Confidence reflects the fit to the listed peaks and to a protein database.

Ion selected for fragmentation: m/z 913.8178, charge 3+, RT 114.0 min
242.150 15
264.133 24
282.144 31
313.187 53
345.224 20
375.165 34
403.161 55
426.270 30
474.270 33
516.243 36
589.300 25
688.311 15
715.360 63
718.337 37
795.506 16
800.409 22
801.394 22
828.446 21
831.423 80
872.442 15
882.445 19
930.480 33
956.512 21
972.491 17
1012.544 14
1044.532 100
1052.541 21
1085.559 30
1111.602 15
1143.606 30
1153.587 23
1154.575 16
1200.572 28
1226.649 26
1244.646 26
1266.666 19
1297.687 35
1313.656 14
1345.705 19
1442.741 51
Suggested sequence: AIQILK[Carbamidomethyl]AC[Carbamidomethyl]GVDAPTTVNVLEDEGIR
Chance of being right: 0.75
Identified fragments:
- y_3 +GIR, 345.224
- y_4 +E, 474.270
- y_5 +D, 589.300
- y_6 +E, 718.337
- y_7 +L, 831.423
- y_8 +V, 930.480
- y_9 +N, 1044.532
- y_10 +V, 1143.606
- y_11 +T, 1244.646
- y_12 +T, 1345.705
- y_13 +P, 1442.741
- b_3 +AIQ, 313.187
- b_4 +I, 426.270
- b_7 +LK[Carbamidomethyl]A, 795.506
- b_9 +C[Carbamidomethyl]G, 1012.544
- b_11 +VD, 1226.649
- b_12 +A, 1297.687
- internal IQ, 242.150

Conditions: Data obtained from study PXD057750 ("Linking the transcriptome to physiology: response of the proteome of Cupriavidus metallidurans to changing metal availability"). The material is from Cupriavidus metallidurans CH34. Conditions of this sample: medium: Tris-buffered mineral salt medium with sodium gluconate. Protease used: trypsin. Acquired on Orbitrap Exploris 480 with HCD.